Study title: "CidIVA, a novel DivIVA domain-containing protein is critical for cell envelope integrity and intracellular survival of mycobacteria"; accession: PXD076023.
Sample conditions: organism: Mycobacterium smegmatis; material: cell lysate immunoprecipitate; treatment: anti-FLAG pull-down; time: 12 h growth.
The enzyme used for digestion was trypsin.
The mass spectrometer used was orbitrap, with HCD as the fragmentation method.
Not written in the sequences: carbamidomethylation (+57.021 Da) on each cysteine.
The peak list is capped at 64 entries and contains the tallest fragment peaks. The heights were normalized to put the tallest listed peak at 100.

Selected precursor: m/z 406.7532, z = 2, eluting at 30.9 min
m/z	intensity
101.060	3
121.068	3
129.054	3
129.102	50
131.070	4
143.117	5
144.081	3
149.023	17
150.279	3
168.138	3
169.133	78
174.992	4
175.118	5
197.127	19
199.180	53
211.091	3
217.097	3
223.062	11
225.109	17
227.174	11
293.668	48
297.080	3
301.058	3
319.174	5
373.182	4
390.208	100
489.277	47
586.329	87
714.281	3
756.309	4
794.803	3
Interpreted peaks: y4 = 390.208 | y6 = 586.329 | int. PV-CO = 169.133 | a2 = 199.180 | y6++ = 293.668 | y5 = 489.277 | int. PV = 197.127 | b2 = 227.174 | y1 = 175.118 | y3 = 319.174 | y4-NH3 = 373.182
Putative IDs: {"LLPVAGSR": "near certain"}
Elemental formula: C36H65N11O10 | Matched intensity: 75% | Bonds covered: 5 of 7 | Precursor neutral mass: 811.492 Da